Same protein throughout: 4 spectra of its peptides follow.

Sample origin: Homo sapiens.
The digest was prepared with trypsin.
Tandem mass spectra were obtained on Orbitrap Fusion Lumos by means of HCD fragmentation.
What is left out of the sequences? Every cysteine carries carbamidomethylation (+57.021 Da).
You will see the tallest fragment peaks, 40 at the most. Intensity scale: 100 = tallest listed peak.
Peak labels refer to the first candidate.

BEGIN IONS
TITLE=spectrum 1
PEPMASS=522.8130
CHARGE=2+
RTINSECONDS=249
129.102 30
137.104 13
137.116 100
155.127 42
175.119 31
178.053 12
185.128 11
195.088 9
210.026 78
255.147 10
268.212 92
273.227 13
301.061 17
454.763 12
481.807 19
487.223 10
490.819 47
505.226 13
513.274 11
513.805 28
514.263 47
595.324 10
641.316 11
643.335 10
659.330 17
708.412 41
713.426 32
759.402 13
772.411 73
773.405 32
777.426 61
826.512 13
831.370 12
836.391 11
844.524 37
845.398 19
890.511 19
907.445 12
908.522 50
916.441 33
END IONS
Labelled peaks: 137.116 (y1-H2O), 155.127 (y1), 268.212 (y2), 273.227 (b2), 454.763 (y7²⁺), 490.819 (parent-CH4SO²⁺), 595.324 (y5-CH4SO), 641.316 (y5-H2O), 659.330 (y5), 708.412 (y6-CH4SO), 713.426 (b6-CH4SO), 772.411 (y6), 777.426 (b6), 826.512 (b7-CH4SO), 844.524 (y7-CH4SO), 890.511 (b7), 908.522 (y7)
Likeliest peptide: K(+8)K(+8)LEM(ox)DLK(+8) 98%

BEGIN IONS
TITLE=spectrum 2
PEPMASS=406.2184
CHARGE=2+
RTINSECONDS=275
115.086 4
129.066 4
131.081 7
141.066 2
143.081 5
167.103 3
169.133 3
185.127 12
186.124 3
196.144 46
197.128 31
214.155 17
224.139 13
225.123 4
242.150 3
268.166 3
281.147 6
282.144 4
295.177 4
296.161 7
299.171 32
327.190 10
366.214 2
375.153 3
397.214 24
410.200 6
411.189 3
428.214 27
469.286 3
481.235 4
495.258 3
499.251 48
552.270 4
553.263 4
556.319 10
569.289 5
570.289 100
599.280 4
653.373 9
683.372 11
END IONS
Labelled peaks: 115.086 (int(AA-CO)), 143.081 (int(AA)), 185.127 (y1), 214.155 (a2), 224.139 (b2-H2O), 225.123 (b2-NH3), 242.150 (b2), 282.144 (y2-NH3), 295.177 (b3-H2O), 296.161 (b3-NH3), 299.171 (y2), 366.214 (b4-H2O), 397.214 (parent-H2O²⁺), 410.200 (y3-H2O), 411.189 (y3-NH3), 428.214 (y3), 495.258 (b5-H2O), 499.251 (y4), 553.263 (y5-NH3), 570.289 (y5), 683.372 (y6)
Likeliest peptide: QLAAENR(+10) 99%

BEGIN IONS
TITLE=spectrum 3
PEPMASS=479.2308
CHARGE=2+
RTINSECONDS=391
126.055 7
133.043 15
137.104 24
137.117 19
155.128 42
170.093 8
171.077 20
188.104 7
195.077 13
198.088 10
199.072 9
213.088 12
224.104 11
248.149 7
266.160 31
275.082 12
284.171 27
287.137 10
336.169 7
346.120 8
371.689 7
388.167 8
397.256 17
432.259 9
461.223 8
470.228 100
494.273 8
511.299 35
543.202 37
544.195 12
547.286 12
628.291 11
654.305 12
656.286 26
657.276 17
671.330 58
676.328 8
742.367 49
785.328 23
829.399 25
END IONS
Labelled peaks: 133.043 (Imm-C(cam)), 137.117 (y1-H2O), 155.128 (y1), 188.104 (a2), 198.088 (b2-H2O), 199.072 (b2-NH3), 266.160 (y2-H2O), 275.082 (int(CN)), 284.171 (y2), 287.137 (b3), 336.169 (y5²⁺), 346.120 (int(ACN)), 371.689 (y6²⁺), 388.167 (int(CNL)), 397.256 (y3), 470.228 (parent-H2O²⁺), 494.273 (y4-NH3), 511.299 (y4), 543.202 (b5-H2O), 654.305 (y5-NH3), 656.286 (b6-H2O), 657.276 (b6-NH3), 671.330 (y5), 742.367 (y6), 785.328 (b7-H2O), 829.399 (y7)
Likeliest peptide: QSACNLEK(+8) 99%

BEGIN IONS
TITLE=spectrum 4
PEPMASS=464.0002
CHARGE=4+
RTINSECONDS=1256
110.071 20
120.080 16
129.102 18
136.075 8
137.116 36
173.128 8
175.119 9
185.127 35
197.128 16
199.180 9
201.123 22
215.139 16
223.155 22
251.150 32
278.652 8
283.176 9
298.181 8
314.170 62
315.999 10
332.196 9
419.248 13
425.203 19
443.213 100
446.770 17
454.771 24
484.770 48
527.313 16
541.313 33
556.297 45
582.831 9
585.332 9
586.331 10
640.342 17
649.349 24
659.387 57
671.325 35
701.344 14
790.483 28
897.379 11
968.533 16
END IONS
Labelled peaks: 110.071 (Imm-H), 185.127 (y1), 197.128 (int(IT-H2O)), 215.139 (int(IT)), 278.652 (y4²⁺), 314.170 (y2), 419.248 (b7²⁺), 425.203 (y3-H2O), 443.213 (y3), 484.770 (b8²⁺), 541.313 (b9²⁺), 556.297 (y4), 582.831 (b10-H2O²⁺), 640.342 (b11-H2O²⁺), 649.349 (b11²⁺), 671.325 (y5), 968.533 (b8)
Likeliest peptide: LK(+8)NK(+8)HEAMITDLEER(+10) 98%

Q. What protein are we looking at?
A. Myosin-9 (MYH9, P35579).